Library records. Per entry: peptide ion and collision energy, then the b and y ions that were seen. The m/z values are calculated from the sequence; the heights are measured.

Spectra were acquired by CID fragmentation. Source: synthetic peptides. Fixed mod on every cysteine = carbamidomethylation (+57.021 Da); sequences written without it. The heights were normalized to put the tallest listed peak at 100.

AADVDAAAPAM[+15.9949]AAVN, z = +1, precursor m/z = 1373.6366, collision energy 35
614.278; 2.00 "b7"
685.315; 6.00 "b8"
689.329; 81.98 "y7"
760.366; 27.00 "y8"
831.403; 6.00 "y9"
853.405; 4.00 "b10"
902.440; 7.00 "y10"
1000.440; 14.00 "b11"
1017.467; 4.00 "y11"
1071.478; 21.00 "b12"
1116.535; 2.00 "y12"
1142.515; 33.01 "b13"
1231.562; 2.00 "y13"
1241.583; 100.00 "b14"

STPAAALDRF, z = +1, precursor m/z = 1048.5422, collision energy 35
322.187; 60.60 "y2"
437.214; 6.06 "y3"
499.251; 3.03 "b6"
550.298; 6.06 "y4"
612.335; 6.06 "b7"
621.336; 9.09 "y5"
692.373; 12.12 "y6"
727.362; 6.06 "b8"
763.410; 3.03 "y7"
860.462; 42.43 "y8"
883.463; 100.00 "b9"
961.510; 3.03 "y9"

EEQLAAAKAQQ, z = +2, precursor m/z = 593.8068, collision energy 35
259.092; 2.00 "b2"
275.135; 5.00 "y2"
346.172; 10.00 "y3"
387.151; 9.00 "b3"
421.224; 4.00 "b8^2"
464.764; 13.00 "y9^2"
474.267; 60.01 "y4"
500.235; 17.00 "b4"
520.772; 10.00 "b10^2"
529.285; 9.00 "y10^2"
545.304; 100.00 "y5"
571.272; 52.98 "b5"
616.341; 89.99 "y6"
642.309; 32.01 "b6"
687.378; 64.01 "y7"
713.346; 28.00 "b7"
800.462; 20.00 "y8"
841.441; 8.00 "b8"
912.479; 15.00 "b9"
928.521; 3.00 "y9"
1040.537; 50.98 "b10"

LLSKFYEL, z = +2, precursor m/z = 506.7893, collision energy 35
227.175; 27.66 "b2"
261.145; 3.19 "y2"
314.207; 2.13 "b3"
376.721; 4.25 "b6^2"
393.705; 2.13 "y6^2"
424.208; 3.19 "y3"
441.242; 21.28 "b7^2"
442.302; 5.32 "b4"
450.247; 10.64 "y7^2"
571.276; 3.19 "y4"
589.371; 2.13 "b5"
699.371; 3.19 "y5"
752.434; 9.58 "b6"
786.403; 100.00 "y6"
881.477; 37.23 "b7"
899.487; 5.32 "y7"